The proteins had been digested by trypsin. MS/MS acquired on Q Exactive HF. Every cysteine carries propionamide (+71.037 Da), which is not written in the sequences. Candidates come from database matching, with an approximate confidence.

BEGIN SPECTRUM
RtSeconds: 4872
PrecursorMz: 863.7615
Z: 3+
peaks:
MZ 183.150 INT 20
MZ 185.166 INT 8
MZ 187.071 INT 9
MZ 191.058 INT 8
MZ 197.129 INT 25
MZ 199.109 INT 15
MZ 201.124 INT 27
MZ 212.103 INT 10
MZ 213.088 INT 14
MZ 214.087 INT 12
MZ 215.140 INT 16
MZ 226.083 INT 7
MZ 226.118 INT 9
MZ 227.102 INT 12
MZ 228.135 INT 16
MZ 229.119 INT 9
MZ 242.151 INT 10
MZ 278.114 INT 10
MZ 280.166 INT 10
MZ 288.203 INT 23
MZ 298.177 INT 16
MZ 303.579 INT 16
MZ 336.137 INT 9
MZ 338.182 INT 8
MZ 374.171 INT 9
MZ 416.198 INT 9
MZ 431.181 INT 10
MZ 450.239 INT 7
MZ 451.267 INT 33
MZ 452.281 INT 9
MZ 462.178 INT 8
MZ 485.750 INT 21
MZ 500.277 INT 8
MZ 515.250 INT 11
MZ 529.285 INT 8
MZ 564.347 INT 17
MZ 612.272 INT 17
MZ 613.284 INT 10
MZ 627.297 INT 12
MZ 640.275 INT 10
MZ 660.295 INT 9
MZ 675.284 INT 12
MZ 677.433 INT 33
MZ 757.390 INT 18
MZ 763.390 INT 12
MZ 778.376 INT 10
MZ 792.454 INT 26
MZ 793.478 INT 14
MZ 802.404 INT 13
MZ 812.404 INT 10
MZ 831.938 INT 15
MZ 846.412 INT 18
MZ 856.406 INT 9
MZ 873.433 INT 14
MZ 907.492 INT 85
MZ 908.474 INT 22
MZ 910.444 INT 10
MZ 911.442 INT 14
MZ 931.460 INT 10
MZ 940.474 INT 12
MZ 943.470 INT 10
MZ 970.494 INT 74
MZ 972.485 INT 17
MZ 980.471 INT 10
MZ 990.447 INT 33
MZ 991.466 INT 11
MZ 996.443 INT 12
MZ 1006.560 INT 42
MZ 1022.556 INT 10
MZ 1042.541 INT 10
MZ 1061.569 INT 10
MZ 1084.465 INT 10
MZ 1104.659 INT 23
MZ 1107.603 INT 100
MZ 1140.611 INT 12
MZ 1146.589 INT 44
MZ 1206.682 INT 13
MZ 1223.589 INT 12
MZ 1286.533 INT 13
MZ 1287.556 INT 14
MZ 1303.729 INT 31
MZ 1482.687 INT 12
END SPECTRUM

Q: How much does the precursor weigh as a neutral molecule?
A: 2588.263 Da, where the mass equals 3 times (m/z − 1.00728).

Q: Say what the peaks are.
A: y2 +IR = 288.203 | y3 +Y = 451.267 | y4 +L = 564.347 | y5 +L = 677.433 | y6 +D = 792.454 | y7 +D = 907.492 | y8 +V = 1006.560 | y9 +T = 1107.603 | y10 +V = 1206.682 | y11 +P = 1303.729 | b5 = 612.272 | b9 = 1084.465 | b11 +SD = 1286.533 | internal PVT-H2O = 280.166 | internal PVT = 298.177 | internal TVDD = 431.181 | internal M(ox)WQ = 462.178 | internal PVTVDD = 627.297

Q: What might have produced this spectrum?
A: YSLTM(ox)WQSASDPVTVDDLLYIR
Est. probability: 90%

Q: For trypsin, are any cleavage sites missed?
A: No missed sites.

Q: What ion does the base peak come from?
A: Peak m/z 1107.603 -> y9: the last 9 residues (TVDDLLYIR), charge 1+.